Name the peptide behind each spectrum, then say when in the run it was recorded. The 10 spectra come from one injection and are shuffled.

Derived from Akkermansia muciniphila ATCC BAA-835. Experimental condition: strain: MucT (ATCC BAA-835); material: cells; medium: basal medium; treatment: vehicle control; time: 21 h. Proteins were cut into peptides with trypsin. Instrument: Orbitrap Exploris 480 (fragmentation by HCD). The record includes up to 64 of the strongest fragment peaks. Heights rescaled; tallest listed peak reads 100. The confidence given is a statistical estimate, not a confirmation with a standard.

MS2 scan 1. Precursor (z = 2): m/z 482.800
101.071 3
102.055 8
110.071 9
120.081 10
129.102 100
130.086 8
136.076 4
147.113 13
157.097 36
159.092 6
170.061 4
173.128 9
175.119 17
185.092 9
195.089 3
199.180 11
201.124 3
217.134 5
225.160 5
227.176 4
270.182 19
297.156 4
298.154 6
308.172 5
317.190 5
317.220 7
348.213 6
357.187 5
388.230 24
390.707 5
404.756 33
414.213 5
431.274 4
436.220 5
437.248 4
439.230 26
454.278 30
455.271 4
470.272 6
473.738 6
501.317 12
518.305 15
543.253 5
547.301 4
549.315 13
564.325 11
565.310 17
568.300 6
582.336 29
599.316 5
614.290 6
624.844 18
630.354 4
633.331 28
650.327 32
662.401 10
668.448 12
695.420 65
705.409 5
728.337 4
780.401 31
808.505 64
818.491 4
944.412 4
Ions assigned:
y1 +K 147.113
y3 +GI 317.220
y4 +H 454.278
y5 +Q 582.336
y6 +L 695.420
y6^2 348.213
y7 +L 808.505
y7^2 404.756
b2 +GV 157.097
b3 +L 270.182
b7 705.409
b8 +I 818.491
y1-NH3 130.086
y4-NH3 437.248
y5-NH3 565.310
a2 129.102
HG internal 195.089
LL-CO internal 199.180
LL internal 227.176
HGI internal 308.172
immonium Q 101.071
immonium H 110.071
Candidates, best first:
1. GVLLQHGIK [confident]
Apparently also in the isolation window: LYHAQDSELAAAR, charge 3, m/z 482.25; its peaks: y1 175.119, y4 388.230, b3 414.213, y5 501.317, y6 630.354, b6 728.337, b8 944.412
tR = 15.0 min

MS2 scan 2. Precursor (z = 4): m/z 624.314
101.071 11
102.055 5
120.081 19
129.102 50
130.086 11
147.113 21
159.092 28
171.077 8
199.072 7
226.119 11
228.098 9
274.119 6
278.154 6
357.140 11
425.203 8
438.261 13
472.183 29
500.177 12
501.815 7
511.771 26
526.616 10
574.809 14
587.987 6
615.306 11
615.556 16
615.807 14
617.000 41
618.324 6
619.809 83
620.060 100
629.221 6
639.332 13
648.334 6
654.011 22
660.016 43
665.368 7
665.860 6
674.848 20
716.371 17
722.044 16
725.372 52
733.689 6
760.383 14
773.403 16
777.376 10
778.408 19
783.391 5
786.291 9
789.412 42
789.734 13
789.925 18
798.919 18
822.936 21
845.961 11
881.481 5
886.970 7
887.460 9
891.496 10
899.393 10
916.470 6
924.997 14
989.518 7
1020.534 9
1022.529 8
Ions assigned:
y1 +K 147.113
y2 +M 278.154
y7^2 438.261
y10^2 +SGE 574.809
y11^2 +E 639.332
y12^2 +A 674.848
y13^2 +T 725.372
y14^2 +K 789.412
y14^3 526.616
y15^2 +L 845.961
y16^2 +A 881.481
y16^3 587.987
y17^2 +S 924.997
y17^3 617.000
y18^2 +E 989.518
y18^3 660.016
y19^3 +W 722.044
y20^3 +D 760.383
y1-H2O 129.102
y1-NH3 130.086
y13-H2O^2 716.371
b2-NH3 199.072
b4-NH3 500.177
b5-NH3 629.221
b8-H2O 899.393
a1 101.071
precursor-H2O^4 619.809
precursor-NH3^4 620.060
immonium E 102.055
immonium W 159.092
Candidates, best first:
1. QSDWESALKTAESGEKRAELMK [confident]
tR = 30.2 min

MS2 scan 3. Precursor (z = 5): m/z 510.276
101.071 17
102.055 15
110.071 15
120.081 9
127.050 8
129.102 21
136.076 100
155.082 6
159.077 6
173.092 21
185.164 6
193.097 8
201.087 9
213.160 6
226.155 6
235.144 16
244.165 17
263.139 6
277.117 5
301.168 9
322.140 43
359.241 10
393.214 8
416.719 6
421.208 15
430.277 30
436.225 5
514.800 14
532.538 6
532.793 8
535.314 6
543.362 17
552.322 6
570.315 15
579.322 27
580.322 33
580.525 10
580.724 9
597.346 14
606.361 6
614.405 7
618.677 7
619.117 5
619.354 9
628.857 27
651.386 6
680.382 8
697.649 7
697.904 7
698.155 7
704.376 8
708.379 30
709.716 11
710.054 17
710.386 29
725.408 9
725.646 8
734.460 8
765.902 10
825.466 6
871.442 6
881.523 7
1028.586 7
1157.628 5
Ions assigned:
y2 +PK 244.165
y5 +KYA 606.361
y6 +K 734.460
y7 +F 881.523
y8 +F 1028.586
y8^2 514.800
y9 +E 1157.628
y9^2 579.322
y10^2 +V 628.857
y11^2 +Y 710.386
y18^3 709.716
b2 +TG 159.077
b3 +Y 322.140
b4 +V 421.208
b8^2 416.719
y1-H2O 129.102
y2-H2O 226.155
y9-H2O^2 570.315
y12-NH3^2 765.902
a4 393.214
PG internal 155.082
YV-CO internal 235.144
YV internal 263.139
EF internal 277.117
PGRTPA internal 580.322
immonium Q 101.071
immonium E 102.055
immonium F 120.081
immonium Y 136.076
y18^3 M+1 710.054
Candidates, best first:
1. TGYVPGRTPAQYVEFFKKYAPK [confident]
tR = 34.3 min

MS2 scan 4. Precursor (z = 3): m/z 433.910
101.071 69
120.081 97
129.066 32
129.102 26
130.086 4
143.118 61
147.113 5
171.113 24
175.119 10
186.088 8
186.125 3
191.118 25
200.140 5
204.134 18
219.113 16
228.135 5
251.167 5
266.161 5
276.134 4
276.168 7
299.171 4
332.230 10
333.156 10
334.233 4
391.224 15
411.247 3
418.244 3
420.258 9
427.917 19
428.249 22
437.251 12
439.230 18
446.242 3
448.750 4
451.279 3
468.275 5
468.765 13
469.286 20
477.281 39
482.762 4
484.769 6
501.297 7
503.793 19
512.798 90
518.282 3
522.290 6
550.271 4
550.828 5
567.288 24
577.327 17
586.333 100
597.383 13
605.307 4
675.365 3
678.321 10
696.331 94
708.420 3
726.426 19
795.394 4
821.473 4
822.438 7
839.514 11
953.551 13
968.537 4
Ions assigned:
y1 +K 147.113
y2 +G 204.134
y3 +K 332.230
y4 +H 469.286
y5 +K 597.383
y6 +E 726.426
y7 +L 839.514
y7^2 420.258
y8 +N 953.551
y8^2 477.281
y9^2 +A 512.798
y10^2 +F 586.333
y10^3 391.224
b2 +GA 129.066
b3 +F 276.134
y1-H2O 129.102
y1-NH3 130.086
y2-H2O 186.125
y4-H2O 451.279
y6-H2O 708.420
y8-H2O^2 468.275
y8-NH3^2 468.765
y9-H2O^2 503.793
y10-H2O^2 577.327
a2 101.071
AN internal 186.088
AF-CO internal 191.118
NL-CO internal 200.140
AF internal 219.113
NL internal 228.135
KH internal 266.161
ANL internal 299.171
FAN internal 333.156
FANL internal 446.242
immonium F 120.081
Candidates, best first:
1. GAFANLEKHKGK [confident]
Apparently also in the isolation window: AVEQYTR, charge 2, m/z 433.72; its peaks: b2 171.113, y1 175.119, y2 276.168, y3 439.230, y4 567.288, y5 696.331, y6 795.394
tR = 9.7 min

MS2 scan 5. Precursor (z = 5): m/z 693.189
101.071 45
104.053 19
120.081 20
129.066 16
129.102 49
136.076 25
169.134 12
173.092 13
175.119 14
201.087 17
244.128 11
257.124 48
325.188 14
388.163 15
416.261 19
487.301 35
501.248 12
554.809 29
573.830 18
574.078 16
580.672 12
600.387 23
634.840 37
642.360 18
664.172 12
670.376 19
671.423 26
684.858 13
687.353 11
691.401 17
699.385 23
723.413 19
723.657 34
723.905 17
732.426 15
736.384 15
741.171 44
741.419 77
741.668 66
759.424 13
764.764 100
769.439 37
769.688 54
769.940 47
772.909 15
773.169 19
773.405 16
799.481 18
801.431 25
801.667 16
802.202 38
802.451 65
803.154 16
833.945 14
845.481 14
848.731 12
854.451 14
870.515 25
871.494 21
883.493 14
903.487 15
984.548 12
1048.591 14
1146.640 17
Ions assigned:
y1 +R 175.119
y4 +GIA 416.261
y5 +A 487.301
y6 +I 600.387
y7 +A 671.423
y8 +Q 799.481
y9 +A 870.515
y17^3 580.672
y19^2 +LD 984.548
y20^2 +Q 1048.591
y20^3 699.385
y21^3 +V 732.426
y22^2 +P 1146.640
y22^3 764.764
y23^3 +L 802.451
y25^3 +DK 883.493
b2 +AG 129.066
b3 +Q 257.124
b4 +M 388.163
b5 +L 501.248
y13-NH3^2 634.840
y14-NH3^2 670.376
a2 101.071
AE-CO internal 173.092
AE internal 201.087
DK internal 244.128
PVQ internal 325.188
immonium M 104.053
Candidates, best first:
1. AGQMLAEIDKLPVQLDVQRAEASKAQAIAGIAR [confident]
tR = 36.8 min

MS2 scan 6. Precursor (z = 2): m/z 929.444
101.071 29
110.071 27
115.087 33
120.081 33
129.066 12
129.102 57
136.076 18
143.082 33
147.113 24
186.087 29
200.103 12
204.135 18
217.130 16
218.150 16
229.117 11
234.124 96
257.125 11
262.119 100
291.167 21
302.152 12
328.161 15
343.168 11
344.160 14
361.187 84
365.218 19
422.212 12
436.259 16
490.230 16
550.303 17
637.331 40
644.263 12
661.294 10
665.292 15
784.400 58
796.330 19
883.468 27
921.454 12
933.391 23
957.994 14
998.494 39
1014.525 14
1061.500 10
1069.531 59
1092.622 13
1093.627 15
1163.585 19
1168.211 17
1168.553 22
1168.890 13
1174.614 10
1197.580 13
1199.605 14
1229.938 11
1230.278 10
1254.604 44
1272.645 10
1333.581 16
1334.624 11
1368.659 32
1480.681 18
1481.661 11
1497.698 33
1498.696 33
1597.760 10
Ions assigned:
y1 +K 147.113
y2 +A 218.150
y3 +F 365.218
y4 +A 436.259
y5 +N 550.303
y6 +S 637.331
y7 +F 784.400
y8 +V 883.468
y9 +D 998.494
y10 +A 1069.531
y11 +Q 1197.580
y12 +G 1254.604
y13 +N 1368.659
y14 +E 1497.698
b2 +NF 262.119
b3 +V 361.187
b4 +E 490.230
b6 +NG 661.294
y1-H2O 129.102
y14-NH3 1480.681
b3-NH3 344.160
b6-NH3 644.263
a2 234.124
GQ internal 186.087
QA internal 200.103
VE internal 229.117
GQA internal 257.125
immonium Q 101.071
immonium F 120.081
y14 M+1 1498.696
Candidates, best first:
1. NFVENGQADVFSNAFAK [confident]
tR = 34.4 min

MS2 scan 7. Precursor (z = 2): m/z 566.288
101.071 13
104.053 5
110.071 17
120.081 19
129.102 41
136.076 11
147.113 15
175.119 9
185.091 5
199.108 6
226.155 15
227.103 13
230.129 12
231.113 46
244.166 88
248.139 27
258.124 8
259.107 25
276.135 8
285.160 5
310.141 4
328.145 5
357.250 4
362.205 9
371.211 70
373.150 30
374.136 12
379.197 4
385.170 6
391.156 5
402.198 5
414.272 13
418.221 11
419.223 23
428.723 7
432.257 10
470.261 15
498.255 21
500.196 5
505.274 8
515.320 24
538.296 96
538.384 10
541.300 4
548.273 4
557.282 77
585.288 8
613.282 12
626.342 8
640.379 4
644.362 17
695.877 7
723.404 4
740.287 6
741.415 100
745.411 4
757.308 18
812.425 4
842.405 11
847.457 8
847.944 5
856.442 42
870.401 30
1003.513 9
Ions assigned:
y1 +K 147.113
y2 +P 244.166
y3 +L 357.250
y4 +G 414.272
y5 +T 515.320
y6 +E 644.362
y7 +P 741.415
y7^2 371.211
y8 +D 856.442
y8^2 428.723
y9 +F 1003.513
b2 +QF 276.135
y1-H2O 129.102
y2-H2O 226.155
y7-H2O 723.404
y7-H2O^2 362.205
b2-H2O 258.124
b2-NH3 259.107
b3-H2O 373.150
b3-NH3 374.136
b7-H2O 757.308
b8-H2O 870.401
a1 101.071
a2 248.139
precursor-H2O^2 557.282
PE-CO internal 199.108
PE internal 227.103
PETG internal 385.170
PETGL internal 498.255
immonium F 120.081
Candidates, best first:
1. QFDPETGLPK [confident]
tR = 23.6 min

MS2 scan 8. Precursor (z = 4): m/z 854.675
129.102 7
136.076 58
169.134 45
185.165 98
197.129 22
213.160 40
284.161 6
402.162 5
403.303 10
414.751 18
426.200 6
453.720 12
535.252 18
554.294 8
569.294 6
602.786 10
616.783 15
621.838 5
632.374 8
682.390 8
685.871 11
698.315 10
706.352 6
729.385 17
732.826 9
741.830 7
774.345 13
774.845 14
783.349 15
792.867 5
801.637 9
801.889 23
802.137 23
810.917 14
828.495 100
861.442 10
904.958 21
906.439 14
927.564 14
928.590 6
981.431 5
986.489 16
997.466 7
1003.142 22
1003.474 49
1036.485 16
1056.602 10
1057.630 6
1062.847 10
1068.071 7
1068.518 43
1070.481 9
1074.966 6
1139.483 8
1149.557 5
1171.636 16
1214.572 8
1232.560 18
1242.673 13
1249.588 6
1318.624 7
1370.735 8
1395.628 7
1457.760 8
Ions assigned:
y3 +KKK 403.303
y5 +ND 632.374
y7 +PV 828.495
y7^2 414.751
y8 +V 927.564
y9 +E 1056.602
y10 +D 1171.636
y11 +A 1242.673
y11^2 621.838
y13 +GA 1370.735
y13^2 685.871
y14 +S 1457.760
y14^2 729.385
y15^2 +Y 810.917
y16^2 +T 861.442
y17^2 +S 904.958
y18^2 +Y 986.489
y20^2 +YY 1149.557
y22^2 +AE 1249.588
y27^3 1003.142
y29^3 +PV 1068.518
y29^4 801.637
b2 +IV 213.160
y1-H2O 129.102
a2 185.165
VP-CO internal 169.134
VP internal 197.129
PVS internal 284.161
PVND internal 426.200
PVNDK internal 554.294
PVSGVE internal 569.294
PVNDKK internal 682.390
immonium Y 136.076
y29^4 M+1 801.889
y29^4 M+2 802.137
y27^3 M+1 1003.474
Candidates, best first:
1. IVPVSGVEHAEYYYSTYSGAADEVPVNDKKK [confident]
tR = 29.0 min

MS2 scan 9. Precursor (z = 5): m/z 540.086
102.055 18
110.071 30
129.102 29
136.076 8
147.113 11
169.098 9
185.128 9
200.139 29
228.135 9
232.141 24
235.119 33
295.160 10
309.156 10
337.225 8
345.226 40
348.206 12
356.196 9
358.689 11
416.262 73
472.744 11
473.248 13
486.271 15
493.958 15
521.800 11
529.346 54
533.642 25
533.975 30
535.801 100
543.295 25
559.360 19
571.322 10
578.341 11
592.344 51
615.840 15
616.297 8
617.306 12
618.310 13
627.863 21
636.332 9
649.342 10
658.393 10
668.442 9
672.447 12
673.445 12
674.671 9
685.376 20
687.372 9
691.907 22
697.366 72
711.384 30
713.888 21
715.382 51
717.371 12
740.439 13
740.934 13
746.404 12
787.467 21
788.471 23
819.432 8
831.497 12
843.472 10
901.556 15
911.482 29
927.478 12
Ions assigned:
y2 +GR 232.141
y3 +L 345.226
y4 +A 416.262
y5 +L 529.346
y6 +E 658.393
y8 +QG 843.472
b9^2 486.271
b10^2 +V 535.801
b11^2 +L 592.344
b12^2 +A 627.863
b13^2 +D 685.376
b14^2 +G 713.888
b16^2 +PN 819.432
b18^2 +TD 927.478
immonium E 102.055
Candidates, best first:
1. RGDKIKTGDVLADGPNTDQGELALGR [confident]
tR = 22.9 min

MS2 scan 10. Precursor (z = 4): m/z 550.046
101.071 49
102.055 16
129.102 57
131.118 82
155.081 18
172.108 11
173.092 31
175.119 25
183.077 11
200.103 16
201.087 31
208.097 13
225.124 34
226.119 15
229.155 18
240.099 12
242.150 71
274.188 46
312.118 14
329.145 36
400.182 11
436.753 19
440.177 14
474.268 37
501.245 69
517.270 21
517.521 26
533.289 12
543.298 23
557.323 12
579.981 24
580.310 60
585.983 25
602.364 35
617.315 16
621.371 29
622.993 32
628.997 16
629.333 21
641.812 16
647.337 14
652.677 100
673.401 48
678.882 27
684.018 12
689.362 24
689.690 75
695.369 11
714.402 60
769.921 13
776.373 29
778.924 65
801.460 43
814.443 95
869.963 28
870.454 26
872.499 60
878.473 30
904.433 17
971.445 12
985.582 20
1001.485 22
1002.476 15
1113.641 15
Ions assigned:
y1 +R 175.119
y2 +V 274.188
y4 +AE 474.268
y5 +K 602.364
y6 +A 673.401
y7 +Q 801.460
y8 +A 872.499
y8^2 436.753
y9 +I 985.582
y10 +Q 1113.641
y10^2 557.323
y11^2 +K 621.371
y12^2 +D 678.882
y13^2 +A 714.402
y14^2 +E 778.924
y15^2 +A 814.443
y15^3 543.298
y16^2 +Q 878.473
y16^3 585.983
y17^3 +E 628.997
y18^3 +A 652.677
y19^3 +Q 695.369
b2 +LQ 242.150
y14-H2O^2 769.921
y16-NH3^2 869.963
b2-NH3 225.124
QA-CO internal 172.108
AE-CO internal 173.092
AE-H2O internal 183.077
QA internal 200.103
AE internal 201.087
QAE internal 329.145
AEQA internal 400.182
immonium Q 101.071
immonium E 102.055
y17^3 M+1 629.333
Candidates, best first:
1. LQAEQAEADKQIAQAKAEVR [confident]
tR = 21.4 min